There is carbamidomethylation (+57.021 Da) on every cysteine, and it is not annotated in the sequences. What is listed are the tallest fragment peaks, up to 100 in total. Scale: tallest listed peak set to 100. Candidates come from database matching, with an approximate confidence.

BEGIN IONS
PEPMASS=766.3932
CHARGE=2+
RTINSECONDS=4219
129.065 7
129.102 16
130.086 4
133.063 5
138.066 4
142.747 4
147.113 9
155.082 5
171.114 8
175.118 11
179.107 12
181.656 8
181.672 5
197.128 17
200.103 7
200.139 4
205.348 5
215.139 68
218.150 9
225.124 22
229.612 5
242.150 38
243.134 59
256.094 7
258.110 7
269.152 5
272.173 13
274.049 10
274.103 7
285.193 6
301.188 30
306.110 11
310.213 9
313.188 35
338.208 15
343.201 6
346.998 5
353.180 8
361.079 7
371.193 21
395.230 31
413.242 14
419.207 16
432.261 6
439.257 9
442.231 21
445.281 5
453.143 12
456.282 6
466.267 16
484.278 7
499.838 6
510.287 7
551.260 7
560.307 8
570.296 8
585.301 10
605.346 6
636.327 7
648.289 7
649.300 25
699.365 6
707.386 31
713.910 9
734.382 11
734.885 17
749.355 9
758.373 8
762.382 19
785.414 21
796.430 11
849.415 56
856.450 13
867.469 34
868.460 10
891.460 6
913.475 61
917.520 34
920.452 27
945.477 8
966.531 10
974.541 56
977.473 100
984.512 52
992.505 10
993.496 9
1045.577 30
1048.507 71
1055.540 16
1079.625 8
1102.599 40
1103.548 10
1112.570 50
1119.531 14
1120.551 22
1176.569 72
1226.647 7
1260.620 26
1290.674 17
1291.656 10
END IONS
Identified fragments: y1 +R 175.118, y2 +P 272.173, y3 +M[Oxidation] 419.207, y5 +TE 649.300, y6 +L 762.382, y7 +S 849.415, y8 +A 920.452, y9 +G 977.473, y10 +A 1048.507, y11 +A 1119.531, y12 +G 1176.569, b2 +EL 243.134, b4 +IG 413.242, b5 +A 484.278, b13 1260.620, y5-CH4SO 585.301, y7-CH4SO 785.414, y8-CH4SO 856.450, y9-CH4SO 913.475, y10-CH4SO 984.512, y12-CH4SO 1112.570, y13-H2O++ 636.327, b2-H2O 225.124, b3-H2O 338.208, b4-H2O 395.230, b5-H2O 466.267, b11-H2O 966.531, a2 215.139, a5 456.282, int. GAA 200.103
Peptide: ELIGAAGASLTEM[Oxidation]PR - 99%
Mods: oxidation on M13 | Molecular formula: C64H110N18O23S | Mass error: +0.4 ppm | Matched intensity: 51% | Bond coverage: 12 of 14 | Species: Mycobacterium tuberculosis | Observed mass: 1530.772 Da | Stretches of unproven order: E1-L2, T11-E12
Probably mixed in: IQAVQTSDFIQPGK [z=2] - y1 147.113, b2 242.150, y3 301.188, b3 313.188, y8 891.460, y9 992.505, y12 1290.674

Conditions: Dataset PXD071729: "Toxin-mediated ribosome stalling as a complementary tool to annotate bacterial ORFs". The origin of the sample is Mycobacterium tuberculosis H37Rv. Proteolytic enzyme: trypsin. Source instrument: Orbitrap Eclipse.